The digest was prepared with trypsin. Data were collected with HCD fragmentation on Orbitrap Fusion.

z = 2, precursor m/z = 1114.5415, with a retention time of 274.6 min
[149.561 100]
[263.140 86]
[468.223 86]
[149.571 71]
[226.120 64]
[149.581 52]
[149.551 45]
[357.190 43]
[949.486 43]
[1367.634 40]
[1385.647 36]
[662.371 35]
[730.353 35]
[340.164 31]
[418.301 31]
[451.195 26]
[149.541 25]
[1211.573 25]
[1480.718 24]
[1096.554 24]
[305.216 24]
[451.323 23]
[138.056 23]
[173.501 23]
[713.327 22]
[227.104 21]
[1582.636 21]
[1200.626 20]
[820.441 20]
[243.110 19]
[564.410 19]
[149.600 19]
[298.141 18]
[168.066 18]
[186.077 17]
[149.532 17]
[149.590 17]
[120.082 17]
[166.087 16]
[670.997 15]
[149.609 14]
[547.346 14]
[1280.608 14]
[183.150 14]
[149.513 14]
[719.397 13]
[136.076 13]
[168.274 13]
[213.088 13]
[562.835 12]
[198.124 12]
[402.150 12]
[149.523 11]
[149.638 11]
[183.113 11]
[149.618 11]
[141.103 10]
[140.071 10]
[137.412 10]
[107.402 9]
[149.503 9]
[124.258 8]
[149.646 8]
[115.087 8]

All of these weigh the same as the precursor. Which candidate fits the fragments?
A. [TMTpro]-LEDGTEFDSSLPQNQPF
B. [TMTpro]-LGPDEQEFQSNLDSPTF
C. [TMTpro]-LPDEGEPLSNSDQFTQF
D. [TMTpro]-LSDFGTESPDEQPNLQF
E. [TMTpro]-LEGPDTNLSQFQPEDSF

A, i.e. [TMTpro]-LEDGTEFDSSLPQNQPF.

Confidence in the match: confident, 99%
Fragment matches: 166.087: y1; 263.140: y2; 730.353: y6; 418.301: b1; 547.346: b2; 662.371: b3; 719.397: b4; 820.441: b5; 949.486: b6; 1096.554: b7; 1211.573: b8; 1385.647: b10; 713.327: y6-NH3; 1280.608: b9-H2O; 1367.634: b10-H2O; 1480.718: b11-H2O; 340.164: int PQN; 468.223: int PQNQ; 120.082: imm. F; 305.216: tag ion